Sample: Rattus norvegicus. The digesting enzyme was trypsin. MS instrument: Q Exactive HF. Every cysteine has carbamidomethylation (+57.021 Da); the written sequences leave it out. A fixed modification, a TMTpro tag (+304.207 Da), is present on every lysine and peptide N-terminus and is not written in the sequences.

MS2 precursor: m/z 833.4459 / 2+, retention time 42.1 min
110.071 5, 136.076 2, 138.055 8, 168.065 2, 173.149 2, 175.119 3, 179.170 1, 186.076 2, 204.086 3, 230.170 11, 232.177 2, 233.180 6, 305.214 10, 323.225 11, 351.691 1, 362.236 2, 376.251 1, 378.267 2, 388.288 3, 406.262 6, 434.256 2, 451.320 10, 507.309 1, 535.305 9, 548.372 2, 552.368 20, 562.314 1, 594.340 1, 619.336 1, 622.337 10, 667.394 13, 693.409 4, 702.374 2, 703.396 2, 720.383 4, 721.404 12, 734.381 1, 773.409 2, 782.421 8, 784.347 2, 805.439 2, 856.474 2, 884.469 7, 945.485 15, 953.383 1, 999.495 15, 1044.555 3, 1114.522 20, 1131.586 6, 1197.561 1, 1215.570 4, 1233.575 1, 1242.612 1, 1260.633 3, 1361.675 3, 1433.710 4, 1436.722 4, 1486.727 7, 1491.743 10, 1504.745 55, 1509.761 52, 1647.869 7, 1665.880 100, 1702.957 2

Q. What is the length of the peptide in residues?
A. The peptide has 9 residues.

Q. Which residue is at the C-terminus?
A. Lysine (K)

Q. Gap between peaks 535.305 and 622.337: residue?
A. Difference 87.032, in line with serine (S) (residue mass 87.032).

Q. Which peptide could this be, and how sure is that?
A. TQ(deam)SVYDDTK [0.99]

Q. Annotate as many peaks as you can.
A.
- 136.076: immonium Y
- 305.214: whole tag
- 378.267: a1
- 406.262: b1
- 451.320: y1
- 507.309: a2
- 535.305: b2
- 552.368: y2
- 594.340: a3
- 622.337: b3
- 667.394: y3
- 693.409: a4
- 703.396: b4-H2O
- 721.404: b4
- 782.421: y4
- 856.474: a5
- 884.469: b5
- 945.485: y5
- 999.495: b6
- 1044.555: y6
- 1114.522: b7
- 1131.586: y7
- 1197.561: b8-H2O
- 1215.570: b8
- 1242.612: y8-H2O
- 1260.633: y8
- 1665.880: prec

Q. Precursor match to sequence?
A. Calc. m/z 833.4450, error +1.1 ppm.

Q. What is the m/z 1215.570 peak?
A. The signal at m/z 1215.570 is annotated b8: the first 8 residues (TQSVYDDT), charge 1+.